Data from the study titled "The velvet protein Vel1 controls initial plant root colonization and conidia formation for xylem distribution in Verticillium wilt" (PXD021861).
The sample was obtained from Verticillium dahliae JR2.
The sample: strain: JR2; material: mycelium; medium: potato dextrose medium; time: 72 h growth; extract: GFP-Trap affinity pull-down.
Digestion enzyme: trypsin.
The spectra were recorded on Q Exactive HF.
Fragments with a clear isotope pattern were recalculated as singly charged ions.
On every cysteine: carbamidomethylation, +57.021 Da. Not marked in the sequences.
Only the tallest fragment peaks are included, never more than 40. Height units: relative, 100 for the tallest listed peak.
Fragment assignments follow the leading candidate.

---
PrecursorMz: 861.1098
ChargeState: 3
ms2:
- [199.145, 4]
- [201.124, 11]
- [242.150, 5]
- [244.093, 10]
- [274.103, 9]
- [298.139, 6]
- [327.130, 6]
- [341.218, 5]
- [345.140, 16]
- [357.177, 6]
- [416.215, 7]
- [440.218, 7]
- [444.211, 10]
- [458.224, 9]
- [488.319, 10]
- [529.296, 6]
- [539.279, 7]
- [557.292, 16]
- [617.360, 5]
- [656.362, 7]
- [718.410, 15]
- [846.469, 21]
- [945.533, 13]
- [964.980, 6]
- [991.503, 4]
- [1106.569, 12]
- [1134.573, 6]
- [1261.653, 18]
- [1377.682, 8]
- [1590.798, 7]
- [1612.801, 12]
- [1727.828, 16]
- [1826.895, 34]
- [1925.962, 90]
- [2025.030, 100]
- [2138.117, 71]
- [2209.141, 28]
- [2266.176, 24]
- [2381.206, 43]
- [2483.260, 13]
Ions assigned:
ion	m/z
y4	488.319
y5 +E	617.360
y6 +T	718.410
y7 +Q	846.469
y8 +V	945.533
y11 +GVC	1261.653
y15	1727.828
y16 +V	1826.895
y17 +V	1925.962
y18 +V	2025.030
y19 +L	2138.117
y20 +A	2209.141
y21 +G	2266.176
y22 +D	2381.206
b2 +VT	201.124
b5 +DGA	444.211
b6 +L	557.292
b7 +V	656.362
b10 +VVD[+21.9819]	991.503
b14	1377.682
b3-18	298.139
b6-18	539.279
a5	416.215
a6	529.296
internal VV	199.145
internal GAL	242.150
internal DGA	244.093
internal TDG	274.103
internal GALV	341.218
internal TDGA	345.140
internal DGAL	357.177
internal VQTE	458.224
Peptide call: VTDGALVVVDTVEGVCVQTETVLR and a sodium ion in place of a proton (+21.982 Da), position not fixed by the fragments, probability 90%
Protein match: Elongation factor 2 (BJF96_g2398, A0A2J8CTE7)
Position in protein: 123-146
Taxon: Verticillium dahliae